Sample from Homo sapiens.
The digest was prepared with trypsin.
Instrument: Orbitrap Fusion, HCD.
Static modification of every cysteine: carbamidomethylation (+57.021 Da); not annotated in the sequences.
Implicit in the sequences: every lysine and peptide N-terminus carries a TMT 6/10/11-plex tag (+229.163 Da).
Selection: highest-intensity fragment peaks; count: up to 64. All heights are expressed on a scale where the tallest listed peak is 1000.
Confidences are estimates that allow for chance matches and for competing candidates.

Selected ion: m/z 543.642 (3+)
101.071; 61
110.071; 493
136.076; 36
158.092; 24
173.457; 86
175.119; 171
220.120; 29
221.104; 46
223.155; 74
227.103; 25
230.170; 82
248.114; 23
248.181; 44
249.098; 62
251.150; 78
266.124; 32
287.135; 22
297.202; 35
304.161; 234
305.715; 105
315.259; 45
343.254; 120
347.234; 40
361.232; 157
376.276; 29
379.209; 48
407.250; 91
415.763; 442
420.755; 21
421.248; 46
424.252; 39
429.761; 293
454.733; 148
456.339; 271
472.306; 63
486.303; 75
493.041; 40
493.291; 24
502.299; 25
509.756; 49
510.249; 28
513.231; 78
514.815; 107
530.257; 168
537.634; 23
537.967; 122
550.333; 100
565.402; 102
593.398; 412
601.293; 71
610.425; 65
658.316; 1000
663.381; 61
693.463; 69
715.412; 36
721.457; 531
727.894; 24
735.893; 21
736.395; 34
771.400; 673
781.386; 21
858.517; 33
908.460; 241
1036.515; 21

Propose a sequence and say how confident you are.
  ILHQHLGAPEER (prob. 99%)

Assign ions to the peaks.
m/z 101.071: Imm-Q
m/z 110.071: Imm-H
m/z 158.092: y1-NH3
m/z 175.119: y1
m/z 223.155: int(LH-CO)
m/z 227.103: int(PE)
m/z 230.170: intact tag
m/z 251.150: int(LH)
m/z 266.124: int(HQ)
m/z 287.135: y2-NH3
m/z 297.202: b3++
m/z 304.161: y2
m/z 315.259: a1
m/z 343.254: b1
m/z 361.232: b4++
m/z 379.209: int(LHQ)
m/z 420.755: b5-H2O++
m/z 421.248: b5-NH3++
m/z 429.761: b5++
m/z 454.733: y8++
m/z 456.339: b2
m/z 486.303: b6++
m/z 509.756: y9-H2O++
m/z 510.249: y9-NH3++
m/z 513.231: y4-NH3
m/z 514.815: b7++
m/z 530.257: y4
m/z 537.634: prec-H2O+++
m/z 537.967: prec-NH3+++
m/z 550.333: b8++
m/z 565.402: a3
m/z 593.398: b3
m/z 601.293: y5
m/z 658.316: y6
m/z 663.381: b10++
m/z 693.463: a4
m/z 721.457: b4
m/z 771.400: y7
m/z 858.517: b5
m/z 908.460: y8
m/z 1036.515: y9

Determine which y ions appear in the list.
y1, y2, y4, y5, y6, y7, y8 and y9.

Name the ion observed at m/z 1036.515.
m/z 1036.515: y9, the last 9 residues (QHLGAPEER), charge 1+.